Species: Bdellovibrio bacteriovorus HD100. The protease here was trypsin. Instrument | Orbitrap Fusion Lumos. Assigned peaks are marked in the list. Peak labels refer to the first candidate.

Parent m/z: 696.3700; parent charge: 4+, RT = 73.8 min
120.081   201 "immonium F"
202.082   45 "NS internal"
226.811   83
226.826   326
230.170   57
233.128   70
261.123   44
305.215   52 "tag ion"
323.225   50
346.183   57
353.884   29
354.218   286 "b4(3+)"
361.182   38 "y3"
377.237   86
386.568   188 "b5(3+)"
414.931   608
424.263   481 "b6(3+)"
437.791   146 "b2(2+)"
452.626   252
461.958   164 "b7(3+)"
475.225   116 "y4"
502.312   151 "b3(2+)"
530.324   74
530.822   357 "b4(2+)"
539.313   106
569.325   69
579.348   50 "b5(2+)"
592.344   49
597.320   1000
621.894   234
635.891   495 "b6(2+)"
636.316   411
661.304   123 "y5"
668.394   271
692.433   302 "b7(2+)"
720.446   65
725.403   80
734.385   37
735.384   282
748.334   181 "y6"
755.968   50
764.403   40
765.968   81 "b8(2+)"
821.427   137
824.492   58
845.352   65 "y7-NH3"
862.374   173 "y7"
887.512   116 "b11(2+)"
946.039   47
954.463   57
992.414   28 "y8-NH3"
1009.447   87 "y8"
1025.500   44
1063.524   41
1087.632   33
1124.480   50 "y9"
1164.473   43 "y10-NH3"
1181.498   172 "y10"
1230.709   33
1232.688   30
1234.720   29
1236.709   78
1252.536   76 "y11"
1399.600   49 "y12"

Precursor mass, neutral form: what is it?
Evaluating 4 × (m/z − 1.00728) gives 2781.451 Da.

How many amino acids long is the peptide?
Residues: 19.

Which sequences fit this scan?
[TMTpro]-K[TMTpro]HEGPLIFAGDFNSWNGER
Certainty: confident, 99%

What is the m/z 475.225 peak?
Identity of m/z 475.225: y4 - the last 4 residues (NGER), charge 1+.